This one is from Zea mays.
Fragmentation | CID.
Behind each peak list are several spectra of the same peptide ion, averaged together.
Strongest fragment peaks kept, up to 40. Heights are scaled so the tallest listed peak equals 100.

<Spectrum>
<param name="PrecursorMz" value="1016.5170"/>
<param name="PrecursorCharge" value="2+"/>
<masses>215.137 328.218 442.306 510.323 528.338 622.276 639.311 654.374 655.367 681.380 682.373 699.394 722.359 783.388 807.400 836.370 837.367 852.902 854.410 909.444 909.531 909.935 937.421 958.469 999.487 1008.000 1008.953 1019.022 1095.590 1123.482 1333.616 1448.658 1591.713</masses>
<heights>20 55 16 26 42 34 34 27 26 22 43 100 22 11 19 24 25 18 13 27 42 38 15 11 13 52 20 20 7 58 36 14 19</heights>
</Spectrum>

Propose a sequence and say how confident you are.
{"TLLLSGNPLGETDVDTVC(+57.02)K": 0.99}

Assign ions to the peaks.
{"215.137": "b2", "328.218": "b3", "510.323": "b5-18", "528.338": "b5", "622.276": "y5", "681.380": "b7-18", "682.373": "b7-17", "699.394": "b7", "836.370": "y7", "837.367": "y7 iso1", "852.902": "y16^2", "909.444": "y17^2", "909.531": "b9", "909.935": "y17^2 iso1", "937.421": "y8", "1008.000": "parent-17^2", "1095.590": "b11", "1123.482": "y10", "1333.616": "y12", "1591.713": "y15"}